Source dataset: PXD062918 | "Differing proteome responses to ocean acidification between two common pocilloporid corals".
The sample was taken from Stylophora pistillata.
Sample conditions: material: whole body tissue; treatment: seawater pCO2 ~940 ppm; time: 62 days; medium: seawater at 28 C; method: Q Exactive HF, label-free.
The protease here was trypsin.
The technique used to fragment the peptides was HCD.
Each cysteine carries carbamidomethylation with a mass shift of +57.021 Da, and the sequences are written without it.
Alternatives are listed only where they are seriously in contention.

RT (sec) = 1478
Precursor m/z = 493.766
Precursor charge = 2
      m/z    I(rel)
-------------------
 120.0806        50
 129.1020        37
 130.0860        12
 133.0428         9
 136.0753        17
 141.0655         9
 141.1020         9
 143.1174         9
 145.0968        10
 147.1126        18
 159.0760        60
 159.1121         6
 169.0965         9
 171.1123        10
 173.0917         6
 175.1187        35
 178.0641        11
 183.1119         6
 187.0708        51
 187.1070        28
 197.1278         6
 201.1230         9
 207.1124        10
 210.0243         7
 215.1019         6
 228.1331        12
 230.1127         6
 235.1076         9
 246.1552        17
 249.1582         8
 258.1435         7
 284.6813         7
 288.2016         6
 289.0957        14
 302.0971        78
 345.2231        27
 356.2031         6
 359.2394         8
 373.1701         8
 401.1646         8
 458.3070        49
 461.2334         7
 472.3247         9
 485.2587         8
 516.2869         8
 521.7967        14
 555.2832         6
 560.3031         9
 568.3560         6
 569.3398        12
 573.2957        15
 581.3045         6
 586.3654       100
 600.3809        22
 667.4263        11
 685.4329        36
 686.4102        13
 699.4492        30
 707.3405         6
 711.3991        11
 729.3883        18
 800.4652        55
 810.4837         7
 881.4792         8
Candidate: DADVQIVAR
Confidence in the match: 0.99
PTMs: none; Elemental formula: C41H71N13O15; Matched intensity: 53%; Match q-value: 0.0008; Protein match: Tubulin--tyrosine ligase-like protein 12 (Ttll12, A0A2B4RCE9); Position in protein: 914-922; Protein's organism: Stylophora pistillata; Precursor neutral mass: 985.517 Da; Order not shown by the fragments: D1-A2
Fragment ions: 175.1187 (y1) | 246.1552 (y2) | 345.2231 (y3) | 458.3070 (y4) | 586.3654 (y5) | 685.4329 (y6) | 800.4652 (y7) | 187.0708 (b2) | 302.0971 (b3) | 401.1646 (b4) | 569.3398 (y5-NH3) | 159.0760 (a2) | 373.1701 (a4) | 143.1174 (VA-CO internal) | 171.1123 (VA internal) | 187.1070 (DV-CO internal) | 215.1019 (DV internal) | 228.1331 (VQ internal)